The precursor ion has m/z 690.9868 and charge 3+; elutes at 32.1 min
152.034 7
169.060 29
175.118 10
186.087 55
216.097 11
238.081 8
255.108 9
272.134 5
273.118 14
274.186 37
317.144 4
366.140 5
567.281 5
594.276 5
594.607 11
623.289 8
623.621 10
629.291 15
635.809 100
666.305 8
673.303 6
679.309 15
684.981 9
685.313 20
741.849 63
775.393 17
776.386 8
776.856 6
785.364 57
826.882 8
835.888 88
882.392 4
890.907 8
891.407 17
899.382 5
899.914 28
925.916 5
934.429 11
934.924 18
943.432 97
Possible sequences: {"GQSQTSPDHRSDTSSPEVR": "99%"}
Mods: none
Molecular formula: C81H131N29O35
Monoisotopic mass: 2069.9362 Da
Error: +1.1 ppm
Protein match: Serine/arginine repetitive matrix protein 2 (SRRM2, Q9UQ35)
Position in protein: 1059-1077
Species: Homo sapiens
Measured neutral mass: 2069.939 Da
Order not shown by the fragments: G1-Q2, P7-D8, R10-D12, T13-E17
Assigned peaks:
b2-NH3	169.06
y1	175.12
b2	186.09
internal QS	216.10
b3-H2O	255.11
b3	273.12
y2	274.19
internal SQT	317.14
y10^2+	567.28
y17^3+	629.29
y11^2+	635.81
prec-H2O^3+	684.98
prec-NH3^3+	685.31
y13^2+	741.85
y7	775.39
y14-NH3^2+	776.86
y14^2+	785.36
y15-H2O^2+	826.88
y15^2+	835.89
y16-H2O^2+	890.91
y16-NH3^2+	891.41
b17^2+	899.38
y16^2+	899.91
y17-H2O^2+	934.43
y17-NH3^2+	934.92
y17^2+	943.43

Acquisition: Species listed for the study: Homo sapiens and Mus musculus. Proteins were subjected to digestion with trypsin. Instrument of acquisition: Q Exactive.